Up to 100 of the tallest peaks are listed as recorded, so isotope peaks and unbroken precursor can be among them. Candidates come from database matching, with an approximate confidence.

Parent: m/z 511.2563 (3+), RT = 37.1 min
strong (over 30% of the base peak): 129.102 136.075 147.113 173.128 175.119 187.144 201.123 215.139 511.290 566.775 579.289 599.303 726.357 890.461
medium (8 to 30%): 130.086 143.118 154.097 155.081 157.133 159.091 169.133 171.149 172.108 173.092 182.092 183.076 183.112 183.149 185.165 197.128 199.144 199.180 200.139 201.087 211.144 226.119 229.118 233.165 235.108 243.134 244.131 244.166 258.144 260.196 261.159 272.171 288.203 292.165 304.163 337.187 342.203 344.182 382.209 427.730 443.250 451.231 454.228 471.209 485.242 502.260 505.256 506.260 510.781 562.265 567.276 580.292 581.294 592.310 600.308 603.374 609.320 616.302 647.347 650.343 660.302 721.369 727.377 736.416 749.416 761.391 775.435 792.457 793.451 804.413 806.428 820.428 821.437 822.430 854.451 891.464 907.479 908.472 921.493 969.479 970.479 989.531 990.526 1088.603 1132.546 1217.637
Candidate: QATVYDKFQFER [0.99]
Mods: none; Molecular formula: C70H102N18O21; Calculated mass: 1530.7467 Da; Precursor mass error: +0.2 ppm; Matched intensity: 28%; Backbone bonds with an ion: 8 of 11; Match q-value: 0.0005; Precursor neutral mass: 1530.747 Da
Peak assignments: y1 = 175.12 | y2 = 304.16 | y3 = 451.23 | y3++ = 226.12 | y4 = 579.29 | y5 = 726.36 | y6 = 854.45 | y6++ = 427.73 | y7 = 969.48 | y7++ = 485.24 | y8 = 1132.55 | y8++ = 566.78 | y4-NH3 = 562.27 | b2-H2O = 182.09 | b2-NH3 = 183.08 | b4-H2O = 382.21 | b6-H2O = 660.30 | a2 = 172.11 | parent-H2O+++ = 505.26 | int(VYDK) = 506.26 | imm. Y = 136.08 | y8++ iso1 = 567.28 | y4 iso1 = 580.29 | y7 iso1 = 970.48

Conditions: The proteins were cleaved with trypsin. Instrument = Orbitrap Fusion Lumos.